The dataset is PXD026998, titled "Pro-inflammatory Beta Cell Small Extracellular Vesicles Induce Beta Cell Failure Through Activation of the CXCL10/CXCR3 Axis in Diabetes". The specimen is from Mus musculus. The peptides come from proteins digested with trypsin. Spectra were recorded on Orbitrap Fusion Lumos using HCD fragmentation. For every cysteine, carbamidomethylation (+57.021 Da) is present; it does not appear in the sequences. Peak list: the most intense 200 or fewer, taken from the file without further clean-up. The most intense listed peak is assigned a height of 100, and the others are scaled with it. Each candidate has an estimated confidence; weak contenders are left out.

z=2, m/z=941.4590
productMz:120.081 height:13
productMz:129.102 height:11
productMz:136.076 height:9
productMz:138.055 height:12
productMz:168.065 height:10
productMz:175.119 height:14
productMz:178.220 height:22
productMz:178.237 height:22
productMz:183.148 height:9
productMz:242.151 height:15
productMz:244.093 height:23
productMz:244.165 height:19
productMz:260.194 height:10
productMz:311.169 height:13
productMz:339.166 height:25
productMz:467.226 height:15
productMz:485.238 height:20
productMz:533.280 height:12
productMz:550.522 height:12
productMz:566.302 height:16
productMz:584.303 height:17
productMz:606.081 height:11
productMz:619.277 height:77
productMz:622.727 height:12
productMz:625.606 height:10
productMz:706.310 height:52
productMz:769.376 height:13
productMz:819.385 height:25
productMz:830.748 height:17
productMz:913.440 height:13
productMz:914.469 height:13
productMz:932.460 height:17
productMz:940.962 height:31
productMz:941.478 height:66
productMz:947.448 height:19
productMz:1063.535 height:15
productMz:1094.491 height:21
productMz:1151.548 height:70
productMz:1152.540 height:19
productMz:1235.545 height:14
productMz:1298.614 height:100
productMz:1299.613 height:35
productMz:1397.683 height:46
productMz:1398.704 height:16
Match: ENLQVFGFQLSPEDMK - almost certain, 99%
Molecular formula: C84H128N20O27S
Calculated mass: 1880.8978 Da
Precursor error: +3.0 ppm
Intensity explained: 59%
Cleavages seen: 8 of 15
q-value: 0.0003
Measured neutral mass: 1880.903 Da
Order taken from the database: E1-N2, L3-Q4, G7-F8, P12-K16
Peak assignments: 120.08 = imm F; 129.10 = y1-H2O; 242.15 = int LQ; 244.09 = b2; 339.17 = b3-H2O; 467.23 = b4-H2O; 485.24 = b4; 566.30 = b5-H2O; 584.30 = b5; 619.28 = y5; 706.31 = y6; 819.39 = y7; 932.46 = precursor-H2O++; 947.45 = y8; 1063.54 = b9; 1151.55 = y10; 1298.61 = y11; 1299.61 = y11 isotope; 1397.68 = y12